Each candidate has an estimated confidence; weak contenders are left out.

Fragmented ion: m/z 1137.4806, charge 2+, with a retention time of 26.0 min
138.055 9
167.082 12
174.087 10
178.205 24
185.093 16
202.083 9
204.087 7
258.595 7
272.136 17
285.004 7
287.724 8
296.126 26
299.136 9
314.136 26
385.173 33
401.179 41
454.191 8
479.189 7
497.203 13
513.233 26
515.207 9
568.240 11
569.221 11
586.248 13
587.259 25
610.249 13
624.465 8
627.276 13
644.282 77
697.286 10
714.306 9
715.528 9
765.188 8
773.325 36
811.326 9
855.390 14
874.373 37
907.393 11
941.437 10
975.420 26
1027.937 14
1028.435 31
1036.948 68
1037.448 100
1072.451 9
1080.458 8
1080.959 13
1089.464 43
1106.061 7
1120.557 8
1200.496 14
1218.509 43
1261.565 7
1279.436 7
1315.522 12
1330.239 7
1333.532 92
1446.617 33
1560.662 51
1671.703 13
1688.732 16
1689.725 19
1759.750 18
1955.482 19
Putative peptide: NSPSEAQNLDENTTEGWEN[Ammonia-loss]R [moderate]
Measured neutral mass: 2272.947 Da
Peak assignments:
138.055 9 n/a
167.082 12 internal SP-H2O
174.087 10 a2
178.205 24 n/a
185.093 16 internal SP
202.083 9 b2
204.087 7 n/a
258.595 7 n/a
272.136 17 y2
285.004 7 n/a
287.724 8 n/a
296.126 26 internal PSE-H2O
299.136 9 b3
314.136 26 internal PSE
385.173 33 internal PSEA
401.179 41 y3
454.191 8 n/a
479.189 7 n/a
497.203 13 b5-H2O
513.233 26 internal PSEAQ
515.207 9 b5
568.240 11 b6-H2O
569.221 11 b6-NH3
586.248 13 b6
587.259 25 y4
610.249 13 n/a
624.465 8 n/a
627.276 13 internal PSEAQN
644.282 77 y5
697.286 10 b7-NH3
714.306 9 b7
715.528 9 n/a
765.188 8 n/a
773.325 36 y6
811.326 9 b8-NH3
855.390 14 n/a
874.373 37 y7
907.393 11 n/a
941.437 10 b9
975.420 26 y8
1027.937 14 y18-H2O^2
1028.435 31 y18-NH3^2
1036.948 68 y18^2
1037.448 100 y18^2 isotope
1072.451 9 n/a
1080.458 8 y19^2
1080.959 13 y19^2 isotope
1089.464 43 y9
1106.061 7 n/a
1120.557 8 n/a
1200.496 14 y10-H2O
1218.509 43 y10
1261.565 7 n/a
1279.436 7 n/a
1315.522 12 y11-H2O
1330.239 7 n/a
1333.532 92 y11
1446.617 33 y12
1560.662 51 y13
1671.703 13 y14-NH3
1688.732 16 y14
1689.725 19 y14 isotope
1759.750 18 y15
1955.482 19 n/a

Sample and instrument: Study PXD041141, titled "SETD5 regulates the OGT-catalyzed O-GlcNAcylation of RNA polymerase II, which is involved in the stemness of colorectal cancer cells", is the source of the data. The specimen is from Homo sapiens. Anti-FLAG immunoprecipitation of SETD5, SDS-PAGE band excision, in-gel tryptic digestion; nanoLC C18 on an Orbitrap Fusion Lumos with HCD and oxonium-ion-triggered EThcD, data-dependent acquisition. Sample details: material: cells; genotype: overexpression of Flag-tagged SETD5 and OGT; treatment: Thiamet-G (OGA inhibitor); extract: anti-FLAG immunoprecipitation, SETD5 gel band in-gel tryptic digest. Cleaved with trypsin. The peptide ions were fragmented by HCD; the mass spectrometer was Orbitrap Fusion Lumos.